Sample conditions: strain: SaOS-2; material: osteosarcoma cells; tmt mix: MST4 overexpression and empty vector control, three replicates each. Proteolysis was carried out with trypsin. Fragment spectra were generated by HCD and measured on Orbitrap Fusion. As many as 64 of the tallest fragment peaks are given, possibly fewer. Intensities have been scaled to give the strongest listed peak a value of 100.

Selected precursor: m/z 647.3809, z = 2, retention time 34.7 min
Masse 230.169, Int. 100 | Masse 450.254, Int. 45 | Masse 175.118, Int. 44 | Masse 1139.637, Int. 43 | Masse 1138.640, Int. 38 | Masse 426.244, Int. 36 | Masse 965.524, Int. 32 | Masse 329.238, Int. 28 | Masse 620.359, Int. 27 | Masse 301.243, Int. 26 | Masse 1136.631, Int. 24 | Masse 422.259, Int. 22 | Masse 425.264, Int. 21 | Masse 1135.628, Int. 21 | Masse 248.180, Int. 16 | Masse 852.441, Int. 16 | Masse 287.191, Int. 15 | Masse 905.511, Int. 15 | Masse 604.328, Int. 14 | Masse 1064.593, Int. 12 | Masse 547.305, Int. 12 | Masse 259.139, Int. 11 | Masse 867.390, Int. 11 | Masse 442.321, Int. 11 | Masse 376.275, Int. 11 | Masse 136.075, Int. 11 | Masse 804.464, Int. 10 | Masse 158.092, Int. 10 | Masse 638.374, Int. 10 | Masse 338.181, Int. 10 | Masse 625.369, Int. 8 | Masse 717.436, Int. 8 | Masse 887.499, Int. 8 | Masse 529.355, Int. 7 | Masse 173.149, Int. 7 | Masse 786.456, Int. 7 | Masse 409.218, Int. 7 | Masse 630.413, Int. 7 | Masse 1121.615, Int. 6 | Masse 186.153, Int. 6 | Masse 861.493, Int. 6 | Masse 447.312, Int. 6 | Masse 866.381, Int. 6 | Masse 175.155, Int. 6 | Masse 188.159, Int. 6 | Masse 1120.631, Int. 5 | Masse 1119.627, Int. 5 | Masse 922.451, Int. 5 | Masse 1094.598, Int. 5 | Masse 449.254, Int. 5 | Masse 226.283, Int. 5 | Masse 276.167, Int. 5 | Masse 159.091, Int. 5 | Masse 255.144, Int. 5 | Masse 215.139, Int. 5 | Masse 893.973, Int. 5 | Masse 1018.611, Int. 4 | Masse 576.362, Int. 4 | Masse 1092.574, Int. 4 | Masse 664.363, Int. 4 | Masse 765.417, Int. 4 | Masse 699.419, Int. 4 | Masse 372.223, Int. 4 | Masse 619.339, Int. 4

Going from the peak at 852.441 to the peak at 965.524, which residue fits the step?
Difference 113.083, in line with leucine or isoleucine (L/I) (residue mass 113.084).

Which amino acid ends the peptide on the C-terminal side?
Arginine (R).

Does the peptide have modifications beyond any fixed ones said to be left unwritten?
Yes, specifically a TMT 6/10/11-plex tag on the N-terminus.

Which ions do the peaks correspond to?
m/z 175.118: y1
m/z 276.167: y2
m/z 664.363: y6
m/z 765.417: y7
m/z 852.441: y8
m/z 965.524: y9
m/z 329.238: b1
m/z 442.321: b2
m/z 529.355: b3
m/z 717.436: b5
m/z 804.464: b6
m/z 905.511: b7
m/z 1018.611: b8
m/z 158.092: y1-NH3
m/z 259.139: y2-NH3
m/z 372.223: y3-NH3
m/z 699.419: b5-H2O
m/z 786.456: b6-H2O
m/z 887.499: b7-H2O
m/z 301.243: a1
m/z 638.374: precursor-H2O^2
m/z 230.169: tag ion

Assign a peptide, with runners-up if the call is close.
[TMT6plex]-VLSTSSTLTR (confidence 0.99)

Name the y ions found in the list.
y1, y2, y6, y7, y8 and y9.

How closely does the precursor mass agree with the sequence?
Expected m/z 647.3824; deviation -2.3 ppm.

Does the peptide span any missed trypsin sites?
No.